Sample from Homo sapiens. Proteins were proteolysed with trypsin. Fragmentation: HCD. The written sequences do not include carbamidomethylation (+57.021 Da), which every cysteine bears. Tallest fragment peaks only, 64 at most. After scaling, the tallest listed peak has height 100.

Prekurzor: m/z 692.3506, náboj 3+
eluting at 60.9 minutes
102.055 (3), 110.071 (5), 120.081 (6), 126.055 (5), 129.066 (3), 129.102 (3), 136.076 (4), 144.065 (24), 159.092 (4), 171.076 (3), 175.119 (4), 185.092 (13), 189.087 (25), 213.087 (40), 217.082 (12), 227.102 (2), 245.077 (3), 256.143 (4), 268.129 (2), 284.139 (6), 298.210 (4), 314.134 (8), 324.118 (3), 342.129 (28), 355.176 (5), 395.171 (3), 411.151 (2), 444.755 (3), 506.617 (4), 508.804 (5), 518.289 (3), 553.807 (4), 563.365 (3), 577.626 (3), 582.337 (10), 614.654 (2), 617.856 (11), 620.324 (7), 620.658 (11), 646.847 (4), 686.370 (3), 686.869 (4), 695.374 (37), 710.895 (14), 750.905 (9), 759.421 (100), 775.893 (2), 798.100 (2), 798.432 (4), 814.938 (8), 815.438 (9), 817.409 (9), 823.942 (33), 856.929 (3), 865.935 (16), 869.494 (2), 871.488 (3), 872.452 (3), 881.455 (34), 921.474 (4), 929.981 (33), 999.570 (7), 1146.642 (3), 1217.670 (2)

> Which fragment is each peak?
y4 = 563.365 | y8++ = 508.804 | y9++ = 582.337 | y10++ = 617.856 | y11++ = 710.895 | y12++ = 759.421 | y13++ = 823.942 | y14++ = 881.455 | y15++ = 929.981 | y15+++ = 620.324 | b2 = 217.082 | b3 = 314.134 | y1-H2O = 129.102 | y8-NH3 = 999.570 | y9-NH3 = 1146.642 | y10-NH3 = 1217.670 | y12-NH3++ = 750.905 | y13-H2O++ = 814.938 | y14-H2O++ = 872.452 | y15-NH3++ = 921.474 | b4-H2O = 411.151 | a2 = 189.087 | int PD-CO = 185.092 | int PD = 213.087 | int EP = 227.102 | int DE = 245.077 | int PW-CO = 256.143 | int PW = 284.139 | int PDE-H2O = 324.118 | int PDE = 342.129 | int PWA = 355.176 | immonium E = 102.055 | immonium F = 120.081 | immonium W = 159.092 | y15+++ 13C = 620.658 | y13-H2O++ 13C = 815.438

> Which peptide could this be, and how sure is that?
DTPDEPWAFPAREFLRK (0.99)